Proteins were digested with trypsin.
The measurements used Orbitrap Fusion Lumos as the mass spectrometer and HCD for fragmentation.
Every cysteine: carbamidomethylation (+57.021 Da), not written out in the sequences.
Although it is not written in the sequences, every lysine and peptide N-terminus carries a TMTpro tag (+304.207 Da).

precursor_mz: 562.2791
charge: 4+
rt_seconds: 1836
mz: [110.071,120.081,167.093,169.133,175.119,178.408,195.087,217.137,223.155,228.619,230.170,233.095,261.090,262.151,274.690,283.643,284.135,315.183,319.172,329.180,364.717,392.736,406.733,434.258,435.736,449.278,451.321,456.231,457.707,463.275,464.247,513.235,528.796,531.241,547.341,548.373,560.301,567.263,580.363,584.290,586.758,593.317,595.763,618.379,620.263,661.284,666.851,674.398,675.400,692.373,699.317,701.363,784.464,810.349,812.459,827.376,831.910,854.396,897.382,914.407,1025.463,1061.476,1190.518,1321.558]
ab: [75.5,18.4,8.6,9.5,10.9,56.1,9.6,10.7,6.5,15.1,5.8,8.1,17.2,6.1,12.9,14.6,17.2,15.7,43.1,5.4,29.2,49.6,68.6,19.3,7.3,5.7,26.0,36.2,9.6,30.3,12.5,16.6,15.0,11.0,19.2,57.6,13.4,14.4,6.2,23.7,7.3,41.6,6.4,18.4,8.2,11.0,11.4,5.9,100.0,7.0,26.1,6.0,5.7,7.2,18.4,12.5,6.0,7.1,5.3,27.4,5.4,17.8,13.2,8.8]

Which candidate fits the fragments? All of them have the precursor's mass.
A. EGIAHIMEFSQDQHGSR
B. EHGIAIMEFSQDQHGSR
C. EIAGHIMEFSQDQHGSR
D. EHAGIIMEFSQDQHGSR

C = EIAGHIMEFSQDQHGSR. b and y ions matched in the spectrum: 25 for A, 24 for B, 28 for C and 24 for D.

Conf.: 0.99
Identified fragments:
- b4, 675.40
- immonium H, 110.07
- b5²⁺, 406.73
- y3, 319.17
- b8²⁺, 593.32
- y4, 456.23
- b6²⁺, 463.28
- y8, 914.41
- y6, 699.32
- y5, 584.29
- b1, 434.26
- b2, 547.34
- immonium F, 120.08
- b5, 812.46
- b3, 618.38
- y9, 1061.48
- y5-NH3²⁺, 284.14
- internal ME, 261.09
- y4²⁺, 228.62
- b7²⁺, 528.80
- y5-H2O²⁺, 283.64
- y15³⁺, 567.26
- y10, 1190.52
- y7, 827.38
- b9²⁺, 666.85
- y9²⁺, 531.24
- y11²⁺, 661.28
- y1, 175.12
- internal GH, 195.09
- y8²⁺, 457.71
- y11, 1321.56
- internal GH-CO, 167.09
- internal ME-CO, 233.10
- y10-H2O²⁺, 586.76
- y7-NH3, 810.35
- y10²⁺, 595.76
- y2, 262.15
- b12²⁺, 831.91
- b10-H2O²⁺, 701.36
- a5, 784.46
- y8-NH3, 897.38